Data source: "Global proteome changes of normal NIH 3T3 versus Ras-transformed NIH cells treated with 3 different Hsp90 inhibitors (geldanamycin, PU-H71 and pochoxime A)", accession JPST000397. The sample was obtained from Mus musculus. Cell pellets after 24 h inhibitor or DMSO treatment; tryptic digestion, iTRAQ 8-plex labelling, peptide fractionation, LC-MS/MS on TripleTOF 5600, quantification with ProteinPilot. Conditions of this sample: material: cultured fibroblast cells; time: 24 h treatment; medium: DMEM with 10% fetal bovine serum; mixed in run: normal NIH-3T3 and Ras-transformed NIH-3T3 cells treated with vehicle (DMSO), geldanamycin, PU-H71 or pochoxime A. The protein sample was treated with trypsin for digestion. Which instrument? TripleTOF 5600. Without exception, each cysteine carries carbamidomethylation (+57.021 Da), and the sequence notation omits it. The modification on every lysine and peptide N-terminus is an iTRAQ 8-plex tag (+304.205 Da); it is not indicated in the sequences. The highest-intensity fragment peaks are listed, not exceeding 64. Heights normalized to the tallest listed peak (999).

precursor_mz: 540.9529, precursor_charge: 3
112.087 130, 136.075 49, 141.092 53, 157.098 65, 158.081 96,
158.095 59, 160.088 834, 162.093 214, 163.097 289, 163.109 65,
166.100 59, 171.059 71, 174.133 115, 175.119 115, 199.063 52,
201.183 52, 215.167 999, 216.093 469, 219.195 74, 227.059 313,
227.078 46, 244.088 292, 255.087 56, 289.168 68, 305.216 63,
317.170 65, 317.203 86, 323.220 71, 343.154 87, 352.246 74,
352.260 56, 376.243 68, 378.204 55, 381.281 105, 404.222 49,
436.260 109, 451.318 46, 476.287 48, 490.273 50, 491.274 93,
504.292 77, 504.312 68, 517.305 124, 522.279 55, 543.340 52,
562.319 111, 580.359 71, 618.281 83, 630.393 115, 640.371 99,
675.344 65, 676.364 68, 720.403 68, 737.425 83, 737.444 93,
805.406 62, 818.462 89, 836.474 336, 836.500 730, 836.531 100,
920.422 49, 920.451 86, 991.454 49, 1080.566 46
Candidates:
* ADAGGEDAILQTR [0.90]
Molecular formula: C60[13C]7H113N20[15N]O25
Theoretical neutral mass: 1619.8422 Da
Mass error: -3.3 ppm
Backbone bonds with an ion: 10 of 12
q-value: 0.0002
Species: Mus musculus
Precursor neutral mass: 1619.837 Da
Order not shown by the fragments: Q11-T12
Ions assigned:
112.087 130 "Imm-R-NH3", 136.075 49 "?", 141.092 53 "?", 157.098 65 "?", 158.081 96 "?",
158.095 59 "y1-NH3", 160.088 834 "?", 162.093 214 "?", 163.097 289 "?", 163.109 65 "?",
166.100 59 "?", 171.059 71 "?", 174.133 115 "?", 175.119 115 "y1", 199.063 52 "?",
201.183 52 "?", 215.167 999 "?", 216.093 469 "?", 219.195 74 "?", 227.059 313 "?",
227.078 46 "?", 244.088 292 "?", 255.087 56 "?", 289.168 68 "?", 305.216 63 "?",
317.170 65 "?", 317.203 86 "?", 323.220 71 "?", 343.154 87 "?", 352.246 74 "?",
352.260 56 "?", 376.243 68 "b1", 378.204 55 "?", 381.281 105 "?", 404.222 49 "y3",
436.260 109 "?", 451.318 46 "?", 476.287 48 "?", 490.273 50 "?", 491.274 93 "b2",
504.292 77 "?", 504.312 68 "?", 517.305 124 "y4", 522.279 55 "?", 543.340 52 "?",
562.319 111 "b3", 580.359 71 "?", 618.281 83 "?", 630.393 115 "y5", 640.371 99 "?",
675.344 65 "?", 676.364 68 "b5", 720.403 68 "?", 737.425 83 "?", 737.444 93 "?",
805.406 62 "b6", 818.462 89 "?", 836.474 336 "?", 836.500 730 "?", 836.531 100 "?",
920.422 49 "b7", 920.451 86 "?", 991.454 49 "b8", 1080.566 46 "?"